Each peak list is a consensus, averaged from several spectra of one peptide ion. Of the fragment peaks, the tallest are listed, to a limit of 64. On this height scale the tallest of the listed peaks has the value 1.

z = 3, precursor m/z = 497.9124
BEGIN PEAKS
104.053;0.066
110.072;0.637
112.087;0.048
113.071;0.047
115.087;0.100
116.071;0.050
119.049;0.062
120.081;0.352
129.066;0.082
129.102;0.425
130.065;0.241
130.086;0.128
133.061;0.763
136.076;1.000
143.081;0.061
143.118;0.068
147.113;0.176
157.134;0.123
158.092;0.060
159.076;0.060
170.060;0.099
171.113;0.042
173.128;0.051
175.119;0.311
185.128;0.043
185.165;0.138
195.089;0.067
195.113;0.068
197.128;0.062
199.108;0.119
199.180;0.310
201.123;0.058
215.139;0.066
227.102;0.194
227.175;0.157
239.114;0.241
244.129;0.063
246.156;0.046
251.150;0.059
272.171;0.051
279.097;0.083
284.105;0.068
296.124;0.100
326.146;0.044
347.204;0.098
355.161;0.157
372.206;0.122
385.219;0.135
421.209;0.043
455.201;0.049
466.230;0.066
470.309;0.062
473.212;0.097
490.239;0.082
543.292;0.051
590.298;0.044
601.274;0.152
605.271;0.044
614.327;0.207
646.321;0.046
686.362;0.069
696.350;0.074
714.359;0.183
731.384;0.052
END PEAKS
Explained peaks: 133.061 y1 +N; 296.124 y2 +Y; 239.114 b2 +HT; 326.146 b3 +S; 473.212 b4 +F; 601.274 b5 +Q; 714.359 b6 +I; 279.097 y2-17; 455.201 b4-18; 696.350 b6-18; 590.298 b10-17(2+); 686.362 a6; 199.108 internal-PE-28; 227.102 internal-PE; 355.161 internal-PEQ; 110.072 imm(H); 120.081 imm(F); 136.076 imm(Y)
Peptide candidates:
1) HTSFQIKPEQYN 99%
Explained intensity: 49% | Protein: Flavohemoprotein (hmp, P24232)

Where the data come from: The sample was sourced from Escherichia coli. Fragmentation type: HCD.